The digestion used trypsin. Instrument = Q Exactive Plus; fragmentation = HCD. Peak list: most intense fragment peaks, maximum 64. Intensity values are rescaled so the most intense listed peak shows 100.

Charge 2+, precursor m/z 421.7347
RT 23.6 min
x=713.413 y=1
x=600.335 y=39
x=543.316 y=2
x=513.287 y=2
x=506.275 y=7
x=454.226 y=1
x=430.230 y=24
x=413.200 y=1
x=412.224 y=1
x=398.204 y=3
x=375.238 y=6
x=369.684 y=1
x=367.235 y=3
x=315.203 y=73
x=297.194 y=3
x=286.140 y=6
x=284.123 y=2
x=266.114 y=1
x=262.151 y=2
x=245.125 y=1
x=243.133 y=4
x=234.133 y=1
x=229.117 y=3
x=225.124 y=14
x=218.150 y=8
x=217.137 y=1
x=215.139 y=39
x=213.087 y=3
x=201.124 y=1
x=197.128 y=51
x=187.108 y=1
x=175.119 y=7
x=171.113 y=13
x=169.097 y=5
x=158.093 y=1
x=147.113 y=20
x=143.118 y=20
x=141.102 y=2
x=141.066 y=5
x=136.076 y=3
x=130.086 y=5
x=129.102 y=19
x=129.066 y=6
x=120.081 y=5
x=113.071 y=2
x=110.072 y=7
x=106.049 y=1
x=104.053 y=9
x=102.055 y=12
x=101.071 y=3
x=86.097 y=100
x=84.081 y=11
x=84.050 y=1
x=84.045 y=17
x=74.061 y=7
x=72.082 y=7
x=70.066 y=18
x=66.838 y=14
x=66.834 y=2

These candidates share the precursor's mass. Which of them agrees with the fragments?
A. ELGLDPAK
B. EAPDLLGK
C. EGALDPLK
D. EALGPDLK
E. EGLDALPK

ELGLDPAK, option A. b and y ion matches: 8 for A, 2 for B, 2 for C, 2 for D and 3 for E.

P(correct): 0.99
Fragment annotation: 70.066 (Imm-P), 84.045 (Imm-E-H2O), 84.081 (Imm-K-NH3), 86.097 (Imm-L/I), 102.055 (a1), 129.102 (y1-H2O), 130.086 (y1-NH3), 141.102 (int PA-CO), 143.118 (int LG-CO), 147.113 (y1), 169.097 (int PA), 171.113 (int LG), 201.124 (y2-NH3), 213.087 (int DP), 215.139 (a2), 218.150 (y2), 225.124 (b2-H2O), 229.117 (int LD), 243.133 (b2), 284.123 (int DPA), 286.140 (int GLD), 297.194 (y3-H2O), 315.203 (y3), 413.200 (y4-NH3), 430.230 (y4), 543.316 (y5), 600.335 (y6), 713.413 (y7)